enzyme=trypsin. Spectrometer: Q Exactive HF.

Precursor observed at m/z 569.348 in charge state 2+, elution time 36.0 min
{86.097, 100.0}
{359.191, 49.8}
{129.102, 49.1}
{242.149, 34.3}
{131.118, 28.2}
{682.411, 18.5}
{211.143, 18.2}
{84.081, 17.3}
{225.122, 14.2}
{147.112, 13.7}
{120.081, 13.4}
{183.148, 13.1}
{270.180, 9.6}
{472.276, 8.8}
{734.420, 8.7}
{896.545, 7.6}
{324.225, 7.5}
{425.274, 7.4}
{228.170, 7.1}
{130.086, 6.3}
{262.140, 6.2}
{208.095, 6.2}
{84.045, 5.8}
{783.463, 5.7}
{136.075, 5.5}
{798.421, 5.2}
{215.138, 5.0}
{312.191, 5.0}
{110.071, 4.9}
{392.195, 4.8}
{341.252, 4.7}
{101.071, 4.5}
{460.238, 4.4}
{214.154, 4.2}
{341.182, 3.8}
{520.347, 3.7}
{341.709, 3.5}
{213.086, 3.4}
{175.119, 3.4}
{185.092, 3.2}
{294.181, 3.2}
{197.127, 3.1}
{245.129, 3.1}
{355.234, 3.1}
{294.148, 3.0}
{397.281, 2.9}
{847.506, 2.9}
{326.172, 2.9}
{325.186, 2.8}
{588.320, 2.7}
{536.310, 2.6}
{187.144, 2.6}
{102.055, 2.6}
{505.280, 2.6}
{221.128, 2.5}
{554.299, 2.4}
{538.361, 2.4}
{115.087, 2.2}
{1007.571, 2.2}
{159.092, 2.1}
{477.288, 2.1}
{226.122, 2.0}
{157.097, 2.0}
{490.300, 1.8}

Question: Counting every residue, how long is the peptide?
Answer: Number of residues: 10.

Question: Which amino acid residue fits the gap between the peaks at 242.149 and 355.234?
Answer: Gap: 113.085 | Match: leucine or isoleucine (L/I) | Residue mass: 113.084

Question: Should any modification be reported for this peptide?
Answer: No.

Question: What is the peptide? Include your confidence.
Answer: LQLTPLLPDK (prob. 99%)

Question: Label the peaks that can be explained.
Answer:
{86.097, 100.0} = L/I immonium
{359.191, 49.8} = y3
{129.102, 49.1} = y1-H2O
{242.149, 34.3} = b2
{131.118, 28.2} = ?
{682.411, 18.5} = y6
{211.143, 18.2} = PL internal
{84.081, 17.3} = K-NH3 immonium
{225.122, 14.2} = b2-NH3
{147.112, 13.7} = y1
{120.081, 13.4} = ?
{183.148, 13.1} = PL-CO internal
{270.180, 9.6} = ?
{472.276, 8.8} = y4
{734.420, 8.7} = ?
{896.545, 7.6} = y8
{324.225, 7.5} = PLL internal
{425.274, 7.4} = LTPL internal
{228.170, 7.1} = ?
{130.086, 6.3} = y1-NH3
{262.140, 6.2} = y2
{208.095, 6.2} = ?
{84.045, 5.8} = Q-NH3 immonium
{783.463, 5.7} = y7
{136.075, 5.5} = ?
{798.421, 5.2} = ?
{215.138, 5.0} = LT internal
{312.191, 5.0} = LTP internal
{110.071, 4.9} = ?
{392.195, 4.8} = ?
{341.252, 4.7} = ?
{101.071, 4.5} = Q immonium
{460.238, 4.4} = ?
{214.154, 4.2} = a2
{341.182, 3.8} = y3-H2O
{520.347, 3.7} = ?
{341.709, 3.5} = y6++
{213.086, 3.4} = PD internal
{175.119, 3.4} = ?
{185.092, 3.2} = PD-CO internal
{294.181, 3.2} = LTP-H2O internal
{197.127, 3.1} = LT-H2O internal
{245.129, 3.1} = ?
{355.234, 3.1} = b3
{294.148, 3.0} = ?
{397.281, 2.9} = ?
{847.506, 2.9} = ?
{326.172, 2.9} = LPD internal
{325.186, 2.8} = ?
{588.320, 2.7} = ?
{536.310, 2.6} = b5-NH3
{187.144, 2.6} = LT-CO internal
{102.055, 2.6} = ?
{505.280, 2.6} = ?
{221.128, 2.5} = ?
{554.299, 2.4} = ?
{538.361, 2.4} = ?
{115.087, 2.2} = ?
{1007.571, 2.2} = y9-NH3
{159.092, 2.1} = ?
{477.288, 2.1} = ?
{226.122, 2.0} = ?
{157.097, 2.0} = ?
{490.300, 1.8} = ?